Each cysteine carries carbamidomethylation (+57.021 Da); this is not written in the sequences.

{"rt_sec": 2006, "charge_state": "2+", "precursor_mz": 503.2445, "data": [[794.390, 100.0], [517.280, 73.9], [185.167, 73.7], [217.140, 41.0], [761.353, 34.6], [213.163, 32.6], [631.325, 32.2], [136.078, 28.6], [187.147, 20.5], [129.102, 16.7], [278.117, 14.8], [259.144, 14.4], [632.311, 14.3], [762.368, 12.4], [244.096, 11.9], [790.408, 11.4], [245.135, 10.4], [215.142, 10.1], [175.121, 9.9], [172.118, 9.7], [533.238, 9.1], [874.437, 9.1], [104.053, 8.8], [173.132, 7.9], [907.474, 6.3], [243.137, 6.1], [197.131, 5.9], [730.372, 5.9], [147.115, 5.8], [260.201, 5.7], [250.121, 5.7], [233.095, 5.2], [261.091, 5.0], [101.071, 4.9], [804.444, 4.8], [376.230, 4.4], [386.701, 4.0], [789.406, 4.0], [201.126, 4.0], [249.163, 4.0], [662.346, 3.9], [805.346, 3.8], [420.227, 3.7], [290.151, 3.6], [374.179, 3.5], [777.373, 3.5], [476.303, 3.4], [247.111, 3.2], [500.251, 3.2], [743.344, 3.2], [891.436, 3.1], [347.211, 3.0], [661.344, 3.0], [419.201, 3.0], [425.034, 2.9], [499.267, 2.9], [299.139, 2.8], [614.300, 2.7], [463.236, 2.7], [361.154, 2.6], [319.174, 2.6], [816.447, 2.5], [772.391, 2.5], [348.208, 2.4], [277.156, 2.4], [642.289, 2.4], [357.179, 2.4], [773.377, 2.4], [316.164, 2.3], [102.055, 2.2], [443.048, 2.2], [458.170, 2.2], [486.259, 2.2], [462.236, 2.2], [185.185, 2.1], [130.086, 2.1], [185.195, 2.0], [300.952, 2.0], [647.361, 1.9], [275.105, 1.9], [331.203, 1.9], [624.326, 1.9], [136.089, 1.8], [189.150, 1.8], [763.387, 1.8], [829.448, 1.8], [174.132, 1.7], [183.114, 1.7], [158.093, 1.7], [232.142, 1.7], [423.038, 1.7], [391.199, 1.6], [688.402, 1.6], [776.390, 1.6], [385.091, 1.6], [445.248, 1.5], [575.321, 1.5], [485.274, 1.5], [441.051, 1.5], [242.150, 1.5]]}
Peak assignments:
- 175.121: y1+
- 290.151: y2+
- 533.238: y4+
- 632.311: y5+
- 761.353: y6+
- 874.437: y7+
- 245.135: b2+
- 374.179: b3+
- 158.093: y1-NH3+
- 614.300: y5-H2O+
- 743.344: y6-H2O+
- 217.140: a2+
- 102.055: imm(E)
- 104.053: imm(M)
Best hit: MLEVNEDR - 0.99
Modifications: none
Calculated monoisotopic mass: 1004.4597 Da
Mass error: +14.7 ppm
Cleavages seen: 6 of 7
Protein match: M20/M25/M40 family metallo-hydrolase (RAK27_06580, A0AAW9K1W3)
Residues: 1-8
Protein's organism: Carnobacterium maltaromaticum
Stretches of unproven order: N5-E6

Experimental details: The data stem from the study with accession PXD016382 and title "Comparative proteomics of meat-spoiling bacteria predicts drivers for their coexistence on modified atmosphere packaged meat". Experimental condition: material: bacterial cells; medium: meat simulation medium; time: exponential growth phase. Protein digestion was performed with trypsin. Spectra were recorded on Q Exactive HF-X using HCD fragmentation.